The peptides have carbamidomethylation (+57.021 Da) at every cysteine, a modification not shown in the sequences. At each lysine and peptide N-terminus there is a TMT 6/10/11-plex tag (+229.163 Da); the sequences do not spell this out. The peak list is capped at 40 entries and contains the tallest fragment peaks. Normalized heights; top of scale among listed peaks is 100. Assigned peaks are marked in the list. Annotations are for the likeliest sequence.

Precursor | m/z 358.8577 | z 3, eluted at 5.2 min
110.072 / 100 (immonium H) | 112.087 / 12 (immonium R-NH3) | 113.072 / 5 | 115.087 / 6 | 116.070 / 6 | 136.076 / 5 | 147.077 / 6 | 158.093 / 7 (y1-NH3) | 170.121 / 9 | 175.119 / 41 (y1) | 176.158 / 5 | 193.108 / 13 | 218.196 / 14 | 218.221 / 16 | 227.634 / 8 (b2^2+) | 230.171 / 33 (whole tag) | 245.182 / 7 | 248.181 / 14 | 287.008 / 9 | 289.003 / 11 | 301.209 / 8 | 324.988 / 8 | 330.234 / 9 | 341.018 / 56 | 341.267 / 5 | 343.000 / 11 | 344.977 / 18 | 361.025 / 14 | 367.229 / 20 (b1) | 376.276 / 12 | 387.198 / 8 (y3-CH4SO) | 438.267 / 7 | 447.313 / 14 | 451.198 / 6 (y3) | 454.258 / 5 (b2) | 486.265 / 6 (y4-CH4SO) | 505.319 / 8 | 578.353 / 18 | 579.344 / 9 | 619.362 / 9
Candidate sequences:
1. HSAVM(ox)ER (confidence 90%)
Modified residues: oxidation on M5
Precursor mass error: +2.0 ppm
Share of listed intensity explained: 43%
Backbone bonds with an ion: 4 of 6
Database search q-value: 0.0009
Protein match: Mastermind-like transcriptional coactivator 1 (Maml1, D4A930)
Measured neutral mass: 1073.551 Da
Order not shown by the fragments: A3-V4, M5-E6

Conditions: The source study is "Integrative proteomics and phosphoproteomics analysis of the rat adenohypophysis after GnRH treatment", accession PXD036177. This sample is of Rattus norvegicus origin. Recorded for this sample: material: adenohypophysis; multiplexed conditions: negative control and GnRH (gonadorelin) treated. For digestion, trypsin was used. Measured on Q Exactive HF (HCD).